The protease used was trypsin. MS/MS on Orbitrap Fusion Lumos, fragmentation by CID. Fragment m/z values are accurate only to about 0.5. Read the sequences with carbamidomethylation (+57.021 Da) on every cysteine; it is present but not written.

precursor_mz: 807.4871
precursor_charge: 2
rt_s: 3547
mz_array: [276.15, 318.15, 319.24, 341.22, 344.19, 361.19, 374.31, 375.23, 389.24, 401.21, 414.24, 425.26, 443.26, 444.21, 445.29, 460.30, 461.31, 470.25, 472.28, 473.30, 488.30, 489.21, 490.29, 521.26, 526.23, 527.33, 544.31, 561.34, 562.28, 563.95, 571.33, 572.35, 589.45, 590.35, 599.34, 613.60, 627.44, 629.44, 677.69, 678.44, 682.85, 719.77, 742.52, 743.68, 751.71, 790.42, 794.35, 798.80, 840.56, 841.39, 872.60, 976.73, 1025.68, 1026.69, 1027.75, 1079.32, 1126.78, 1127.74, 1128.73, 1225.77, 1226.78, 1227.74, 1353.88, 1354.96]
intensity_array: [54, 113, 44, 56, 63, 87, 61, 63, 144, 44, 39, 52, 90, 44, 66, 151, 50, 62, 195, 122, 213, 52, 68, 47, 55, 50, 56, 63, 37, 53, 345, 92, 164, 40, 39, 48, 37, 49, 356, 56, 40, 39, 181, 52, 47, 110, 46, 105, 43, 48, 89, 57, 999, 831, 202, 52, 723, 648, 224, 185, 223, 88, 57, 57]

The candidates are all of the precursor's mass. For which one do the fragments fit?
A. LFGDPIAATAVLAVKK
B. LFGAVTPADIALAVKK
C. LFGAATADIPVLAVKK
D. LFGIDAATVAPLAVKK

B, i.e. LFGAVTPADIALAVKK. Matched b and y ions by option: 5 for A, 16 for B, 11 for C and 5 for D.

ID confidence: 0.99
Identified fragments: b3 (318.15), a4 (361.19), y3 (374.31), b4 (389.24), y4 (445.29), a5 (460.30), b5-H2O (470.25), b5 (488.30), b5 iso1 (489.21), a6 (561.34), y11^2+ (563.95), b6-H2O (571.33), b6-H2O iso1 (572.35), b6 (589.45), b6 iso1 (590.35), y12^2+ (613.60), y6 (629.44), y14^2+ (677.69), y7 (742.52), y7 iso1 (743.68), parent-H2O^2+ (798.80), y8-NH3 (840.56), b9 (872.60), y10 (1025.68), y10 iso1 (1026.69), y11 (1126.78), y11 iso1 (1127.74), y12 (1225.77), y14 (1353.88), y14 iso1 (1354.96)